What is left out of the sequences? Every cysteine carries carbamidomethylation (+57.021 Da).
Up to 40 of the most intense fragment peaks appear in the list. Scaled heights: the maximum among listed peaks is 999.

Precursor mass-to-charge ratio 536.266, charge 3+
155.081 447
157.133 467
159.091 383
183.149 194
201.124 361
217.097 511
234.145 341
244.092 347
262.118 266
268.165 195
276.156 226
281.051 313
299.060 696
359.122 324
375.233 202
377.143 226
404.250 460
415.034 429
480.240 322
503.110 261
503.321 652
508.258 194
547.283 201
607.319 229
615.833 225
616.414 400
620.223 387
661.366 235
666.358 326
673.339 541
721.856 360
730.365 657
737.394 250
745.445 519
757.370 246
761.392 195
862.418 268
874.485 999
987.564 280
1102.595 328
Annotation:
ion	m/z
y(7)	874.485
y(12)++	730.365
y(4)	503.321
y(11)++	673.339
y(6)	745.445
y(3)	404.250
y(5)	616.414
b(5)	620.223
b(12)-H2O++	721.856
DQ internal	244.092
y(9)	1102.595
DQD internal	359.122
y(8)	987.564
b(2)	262.118
y(10)-NH3++	607.319
b(3)	377.143
y(2)	276.156
y(10)++	615.833
Ranking:
- FNDQDIEEIVKEK (prob. 99%)
Molecular formula: C70H111N17O26
Calculated monoisotopic mass: 1605.7886 Da
Bond coverage: 11 of 12
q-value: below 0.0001
Measured neutral mass: 1605.776 Da
Order not shown by the fragments: E12-K13

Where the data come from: The sample derives from Cricetulus griseus. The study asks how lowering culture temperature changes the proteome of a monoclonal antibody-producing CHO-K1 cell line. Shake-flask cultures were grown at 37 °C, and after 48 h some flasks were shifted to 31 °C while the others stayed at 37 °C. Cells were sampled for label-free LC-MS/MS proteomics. Recorded for this sample: strain: CHO-K1 (monoclonal antibody producing); material: cells; medium: SFM-II; treatment: 37 °C (no shift). Protein cleavage by trypsin. Measured on Orbitrap Eclipse (HCD).